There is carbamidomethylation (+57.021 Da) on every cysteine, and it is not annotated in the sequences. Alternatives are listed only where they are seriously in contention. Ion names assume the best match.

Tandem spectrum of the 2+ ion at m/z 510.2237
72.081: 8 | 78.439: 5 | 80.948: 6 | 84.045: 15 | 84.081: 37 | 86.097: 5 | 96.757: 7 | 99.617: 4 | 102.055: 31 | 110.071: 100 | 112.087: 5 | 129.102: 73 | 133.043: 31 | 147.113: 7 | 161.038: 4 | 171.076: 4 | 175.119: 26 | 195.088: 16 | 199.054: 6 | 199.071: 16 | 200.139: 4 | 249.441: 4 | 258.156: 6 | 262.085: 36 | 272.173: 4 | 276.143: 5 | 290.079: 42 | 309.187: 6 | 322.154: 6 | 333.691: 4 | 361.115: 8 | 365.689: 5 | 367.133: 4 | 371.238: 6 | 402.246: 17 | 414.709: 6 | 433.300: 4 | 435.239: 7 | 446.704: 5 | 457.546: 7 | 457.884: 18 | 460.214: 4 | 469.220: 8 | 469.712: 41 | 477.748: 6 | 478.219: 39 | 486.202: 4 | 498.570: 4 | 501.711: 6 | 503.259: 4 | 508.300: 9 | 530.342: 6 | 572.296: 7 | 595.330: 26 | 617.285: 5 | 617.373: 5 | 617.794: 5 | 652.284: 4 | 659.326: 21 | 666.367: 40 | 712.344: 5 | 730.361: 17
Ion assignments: 175.119 = y1 +R, 322.154 = y2 +M[Oxidation], 435.239 = y3 +L, 572.296 = y4 +H, 659.326 = y5 +S, 730.361 = y6 +A, 365.689 = y6^2, 290.079 = b2 +CE, 361.115 = b3 +A, 258.156 = y2-64, 371.238 = y3-64, 508.300 = y4-64, 595.330 = y5-64, 666.367 = y6-64, 712.344 = y6-18, 133.043 = a1, 262.085 = a2, 501.711 = p-17^2, 84.045 = immonium E-18, 86.097 = immonium L/I, 102.055 = immonium E, 110.071 = immonium H, 112.087 = immonium R-17
Leading candidate: CEASHLM[Oxidation]R [99%]
Modifications: oxidation on M7; Elemental formula: C39H66N14O14S2; Monoisotopic mass: 1018.4324 Da; Precursor mass error: +0.4 ppm; Intensity explained: 52%; Bonds covered: 6 of 7; Protein: Large ribosomal subunit protein eL24 (TRIADDRAFT_63955, B3RY96); Precursor neutral mass: 1018.433 Da; Residues whose order the peaks leave open: C1-E2

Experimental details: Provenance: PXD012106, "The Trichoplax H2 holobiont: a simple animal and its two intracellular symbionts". Sample from Trichoplax sp. H2. Recorded for this sample: material: whole animals. The enzyme used for digestion was trypsin. Mass spectrometer: Q Exactive. Fragmentation method: HCD.